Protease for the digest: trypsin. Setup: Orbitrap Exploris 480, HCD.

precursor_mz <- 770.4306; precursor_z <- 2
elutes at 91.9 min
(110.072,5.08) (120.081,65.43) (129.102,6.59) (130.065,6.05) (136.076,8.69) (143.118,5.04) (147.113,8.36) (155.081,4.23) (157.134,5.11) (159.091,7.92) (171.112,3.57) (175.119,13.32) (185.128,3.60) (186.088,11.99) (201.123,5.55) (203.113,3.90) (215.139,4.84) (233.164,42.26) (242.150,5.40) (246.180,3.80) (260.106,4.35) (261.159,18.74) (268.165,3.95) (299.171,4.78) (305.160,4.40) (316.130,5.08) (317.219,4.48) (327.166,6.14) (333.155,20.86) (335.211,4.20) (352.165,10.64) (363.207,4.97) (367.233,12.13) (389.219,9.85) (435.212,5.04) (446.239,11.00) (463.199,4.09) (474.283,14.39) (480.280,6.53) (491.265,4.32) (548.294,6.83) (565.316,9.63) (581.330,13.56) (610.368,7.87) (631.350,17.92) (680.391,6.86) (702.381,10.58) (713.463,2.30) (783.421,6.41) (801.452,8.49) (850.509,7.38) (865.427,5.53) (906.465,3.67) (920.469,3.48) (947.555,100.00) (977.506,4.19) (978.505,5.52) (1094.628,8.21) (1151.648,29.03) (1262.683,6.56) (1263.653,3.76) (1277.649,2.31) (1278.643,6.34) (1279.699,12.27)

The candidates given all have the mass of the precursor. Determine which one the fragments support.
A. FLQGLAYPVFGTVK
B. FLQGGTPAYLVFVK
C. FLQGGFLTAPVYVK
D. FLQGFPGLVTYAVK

Option D: FLQGFPGLVTYAVK. The b and y ion matches total 9 for A, 8 for B, 8 for C and 15 for D.

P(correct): 0.99
Matched peaks: 147.113: y1, 246.180: y2, 317.219: y3, 480.280: y4, 581.330: y5, 680.391: y6, 850.509: y8, 947.555: y9, 474.283: y9^2, 1094.628: y10, 1151.648: y11, 1279.699: y12, 261.159: b2, 389.219: b3, 446.239: b4, 129.102: y1-H2O, 1262.683: y12-NH3, 631.350: y12-H2O^2, 1277.649: b12-NH3, 233.164: a2, 143.118: internal-GL-CO, 155.081: internal-PG, 171.112: internal-GL, 186.088: internal-QG, 201.123: internal-VT, 242.150: internal-LQ, 268.165: internal-PGL, 299.171: internal-LQG, 333.155: internal-QGF, 367.233: internal-PGLV, 120.081: imm(F), 136.076: imm(Y)